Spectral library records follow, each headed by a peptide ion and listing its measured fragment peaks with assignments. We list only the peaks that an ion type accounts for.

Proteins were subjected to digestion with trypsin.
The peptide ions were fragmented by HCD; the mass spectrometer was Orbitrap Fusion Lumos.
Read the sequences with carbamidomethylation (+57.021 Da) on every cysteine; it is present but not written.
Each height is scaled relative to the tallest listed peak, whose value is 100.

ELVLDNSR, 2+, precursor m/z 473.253
<pre>
m/z:102.055, relInt:5.6, assignment:a1
m/z:175.118, relInt:8.0, assignment:y1
m/z:215.138, relInt:65.6, assignment:a2
m/z:225.122, relInt:9.7, assignment:b2-H2O
m/z:243.133, relInt:29.2, assignment:b2
m/z:302.655, relInt:5.6, assignment:y5++
m/z:324.190, relInt:6.6, assignment:b3-H2O
m/z:376.193, relInt:28.7, assignment:y3
m/z:491.220, relInt:63.7, assignment:y4
m/z:604.303, relInt:100.0, assignment:y5
m/z:703.372, relInt:65.4, assignment:y6
</pre>
Estimated confidence: high